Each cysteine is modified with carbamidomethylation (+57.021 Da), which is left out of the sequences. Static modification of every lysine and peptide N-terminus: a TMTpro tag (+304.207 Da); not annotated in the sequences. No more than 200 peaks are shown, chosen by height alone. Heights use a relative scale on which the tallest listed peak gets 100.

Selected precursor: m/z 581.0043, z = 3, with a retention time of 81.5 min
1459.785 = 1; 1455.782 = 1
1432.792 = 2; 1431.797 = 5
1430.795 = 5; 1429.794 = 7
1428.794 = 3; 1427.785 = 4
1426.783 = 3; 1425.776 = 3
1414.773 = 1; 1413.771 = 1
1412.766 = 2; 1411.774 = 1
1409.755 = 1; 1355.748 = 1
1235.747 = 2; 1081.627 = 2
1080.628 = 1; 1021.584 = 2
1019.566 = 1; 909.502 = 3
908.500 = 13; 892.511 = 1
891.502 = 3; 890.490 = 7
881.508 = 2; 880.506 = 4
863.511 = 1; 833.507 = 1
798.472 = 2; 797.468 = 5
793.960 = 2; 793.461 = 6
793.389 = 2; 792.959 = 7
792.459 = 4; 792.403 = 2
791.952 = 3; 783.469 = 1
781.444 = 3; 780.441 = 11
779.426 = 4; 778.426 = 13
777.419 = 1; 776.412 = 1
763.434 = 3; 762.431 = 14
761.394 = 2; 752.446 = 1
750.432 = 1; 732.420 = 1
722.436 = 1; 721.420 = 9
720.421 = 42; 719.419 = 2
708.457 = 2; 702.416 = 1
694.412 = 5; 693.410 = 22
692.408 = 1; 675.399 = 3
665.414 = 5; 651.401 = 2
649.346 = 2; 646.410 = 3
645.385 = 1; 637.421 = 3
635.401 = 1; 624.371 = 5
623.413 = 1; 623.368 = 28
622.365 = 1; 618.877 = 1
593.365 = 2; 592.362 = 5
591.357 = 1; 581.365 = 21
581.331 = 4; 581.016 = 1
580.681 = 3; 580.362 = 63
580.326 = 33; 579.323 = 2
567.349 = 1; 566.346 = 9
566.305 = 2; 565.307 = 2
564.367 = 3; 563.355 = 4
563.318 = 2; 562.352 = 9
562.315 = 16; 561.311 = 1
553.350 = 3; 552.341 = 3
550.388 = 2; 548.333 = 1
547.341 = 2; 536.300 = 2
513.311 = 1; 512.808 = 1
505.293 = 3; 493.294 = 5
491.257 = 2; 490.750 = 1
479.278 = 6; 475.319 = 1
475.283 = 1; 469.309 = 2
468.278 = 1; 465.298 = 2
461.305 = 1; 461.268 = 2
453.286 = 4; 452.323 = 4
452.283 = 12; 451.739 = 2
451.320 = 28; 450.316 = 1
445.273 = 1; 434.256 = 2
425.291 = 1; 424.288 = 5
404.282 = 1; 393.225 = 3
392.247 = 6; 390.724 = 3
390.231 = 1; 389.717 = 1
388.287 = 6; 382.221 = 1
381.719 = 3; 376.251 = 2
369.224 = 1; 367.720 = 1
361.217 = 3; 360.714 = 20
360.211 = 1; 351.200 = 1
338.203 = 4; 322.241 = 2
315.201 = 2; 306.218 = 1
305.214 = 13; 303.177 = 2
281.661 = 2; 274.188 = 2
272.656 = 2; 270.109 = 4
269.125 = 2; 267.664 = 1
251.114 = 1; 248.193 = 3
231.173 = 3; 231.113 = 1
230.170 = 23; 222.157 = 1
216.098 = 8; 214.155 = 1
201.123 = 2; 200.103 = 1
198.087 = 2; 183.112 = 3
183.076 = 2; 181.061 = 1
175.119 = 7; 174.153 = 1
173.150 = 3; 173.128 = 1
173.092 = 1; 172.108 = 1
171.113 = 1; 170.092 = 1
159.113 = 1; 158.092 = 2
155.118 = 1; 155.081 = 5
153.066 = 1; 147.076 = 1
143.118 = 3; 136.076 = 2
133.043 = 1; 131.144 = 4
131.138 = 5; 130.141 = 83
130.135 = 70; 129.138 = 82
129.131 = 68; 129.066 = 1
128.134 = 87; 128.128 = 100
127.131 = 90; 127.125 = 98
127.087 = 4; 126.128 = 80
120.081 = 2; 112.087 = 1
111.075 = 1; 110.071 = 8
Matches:
1. SSTLSQLPGDK [confident]
Elemental formula: C63[13C]14H131N15[15N]4O25 | Precursor error: -0.2 ppm | Intensity explained: 70% | Backbone bonds with an ion: 9 of 10 | Source protein: C-Jun-amino-terminal kinase-interacting protein 4 (SPAG9, O60271) | Location: 593-603 | Organism: Homo sapiens
Assignments: 126.128 -> tag reporter, 127.087 -> int PG-CO, 127.125 -> tag reporter, 127.131 -> tag reporter, 128.128 -> tag reporter, 128.134 -> tag reporter, 129.131 -> tag reporter, 129.138 -> tag reporter, 130.135 -> tag reporter, 130.141 -> tag reporter, 131.138 -> tag reporter, 131.144 -> tag reporter, 155.081 -> int PG, 173.128 -> int LS-CO, 183.112 -> int LS-H2O, 198.087 -> int SQ-H2O, 201.123 -> int LS, 216.098 -> int SQ, 270.109 -> int PGD, 305.214 -> cleaved tag, 306.218 -> cleaved tag M+1, 360.714 -> y4++, 361.217 -> y4++ M+1, 392.247 -> b1, 451.320 -> y1, 452.323 -> y1 M+1, 461.268 -> b2-H2O, 479.278 -> b2, 548.333 -> y2-H2O, 562.315 -> b3-H2O, 563.318 -> b3-H2O M+1, 566.346 -> y2, 567.349 -> y2 M+1, 623.368 -> y3, 624.371 -> y3 M+1, 665.414 -> a4, 675.399 -> b4-H2O, 693.410 -> b4, 694.412 -> b4 M+1, 702.416 -> y4-H2O, 720.421 -> y4, 721.420 -> y4 M+1, 752.446 -> a5, 762.431 -> b5-H2O, 763.434 -> b5-H2O M+1, 780.441 -> b5, 781.444 -> b5 M+1, 833.507 -> y5, 880.506 -> a6, 881.508 -> a6 M+1, 890.490 -> b6-H2O, 908.500 -> b6, 909.502 -> b6 M+1, 1021.584 -> b7

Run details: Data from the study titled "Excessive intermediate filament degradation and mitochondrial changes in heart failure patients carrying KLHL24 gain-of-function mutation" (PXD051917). Biological source: Homo sapiens. Proteins were digested with trypsin. MS2 spectra: HCD, acquired on Orbitrap Exploris 480.